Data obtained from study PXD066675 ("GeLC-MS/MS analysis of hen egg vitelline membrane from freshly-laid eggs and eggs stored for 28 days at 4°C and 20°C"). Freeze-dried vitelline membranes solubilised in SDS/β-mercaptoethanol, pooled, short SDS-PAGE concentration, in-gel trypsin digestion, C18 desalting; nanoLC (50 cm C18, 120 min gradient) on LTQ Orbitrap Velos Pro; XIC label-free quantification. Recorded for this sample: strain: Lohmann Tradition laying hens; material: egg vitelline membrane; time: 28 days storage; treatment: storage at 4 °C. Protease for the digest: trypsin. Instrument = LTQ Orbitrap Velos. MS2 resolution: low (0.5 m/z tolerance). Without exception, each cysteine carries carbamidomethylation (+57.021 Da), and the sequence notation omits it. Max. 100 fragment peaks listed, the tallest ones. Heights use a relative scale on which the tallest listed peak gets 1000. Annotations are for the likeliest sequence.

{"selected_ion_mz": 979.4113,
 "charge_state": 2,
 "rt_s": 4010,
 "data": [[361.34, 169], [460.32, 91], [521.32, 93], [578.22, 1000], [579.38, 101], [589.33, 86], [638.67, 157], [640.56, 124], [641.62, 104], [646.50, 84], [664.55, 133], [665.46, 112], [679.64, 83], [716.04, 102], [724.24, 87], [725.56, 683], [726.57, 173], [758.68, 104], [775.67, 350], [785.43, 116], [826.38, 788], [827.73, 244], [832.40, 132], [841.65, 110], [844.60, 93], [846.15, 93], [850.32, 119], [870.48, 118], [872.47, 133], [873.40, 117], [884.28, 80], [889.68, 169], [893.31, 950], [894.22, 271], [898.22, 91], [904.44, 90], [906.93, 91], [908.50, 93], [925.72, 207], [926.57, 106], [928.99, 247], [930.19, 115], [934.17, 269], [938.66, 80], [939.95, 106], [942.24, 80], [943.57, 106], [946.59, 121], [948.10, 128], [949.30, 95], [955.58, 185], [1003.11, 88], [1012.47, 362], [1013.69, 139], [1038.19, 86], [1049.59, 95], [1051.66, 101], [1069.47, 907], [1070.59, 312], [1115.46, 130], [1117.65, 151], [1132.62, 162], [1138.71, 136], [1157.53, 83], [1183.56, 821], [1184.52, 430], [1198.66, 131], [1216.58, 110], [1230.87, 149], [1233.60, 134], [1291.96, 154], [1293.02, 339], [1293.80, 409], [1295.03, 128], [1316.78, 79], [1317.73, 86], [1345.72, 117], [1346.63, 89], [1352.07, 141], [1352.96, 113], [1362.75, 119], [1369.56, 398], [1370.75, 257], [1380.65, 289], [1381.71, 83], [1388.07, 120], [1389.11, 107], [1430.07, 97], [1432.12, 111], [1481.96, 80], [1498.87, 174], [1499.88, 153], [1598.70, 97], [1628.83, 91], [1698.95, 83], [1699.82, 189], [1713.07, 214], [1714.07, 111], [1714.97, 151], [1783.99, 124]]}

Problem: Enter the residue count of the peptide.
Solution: It has 17 residues.

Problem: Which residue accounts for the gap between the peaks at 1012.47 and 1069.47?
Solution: That is a gap of 57.00, so it matches glycine (G) (residue mass 57.02).

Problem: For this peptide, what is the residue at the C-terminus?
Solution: Residue: arginine (R).

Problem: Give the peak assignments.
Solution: {"y3": 361.34, "y4": 521.32, "y5": 578.22, "y6": 725.56, "y7": 826.38, "y8": 955.58, "y9": 1012.47, "y10": 1069.47, "y11": 1183.56, "y12": 1369.56, "y13": 1498.87, "y15": 1698.95, "b4": 460.32, "b5": 589.33, "b8": 946.59, "b10": 1132.62, "b11": 1233.60, "b12": 1380.65, "b7-NH3": 872.47, "b10-NH3": 1115.46, "b11-NH3": 1216.58, "y5 13C": 579.38, "y6 13C": 726.57, "y10 13C": 1070.59, "y11 13C": 1184.52, "y12 13C": 1370.75, "b12 13C": 1381.71, "y13 13C": 1499.88}

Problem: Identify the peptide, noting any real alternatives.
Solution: VCAEEWNGGETFGCSVR
Assignment confidence: 0.99

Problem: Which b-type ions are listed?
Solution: b4, b5, b8, b10, b11 and b12.

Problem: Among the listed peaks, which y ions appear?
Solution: y3, y4, y5, y6, y7, y8, y9, y10, y11, y12, y13 and y15.

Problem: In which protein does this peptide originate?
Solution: Ig-like domain-containing protein (A0A8V0XEJ5), residues 187 to 203.

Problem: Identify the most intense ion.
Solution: The m/z 578.22 peak is y5, meaning the last 5 residues (GCSVR), charge 1+.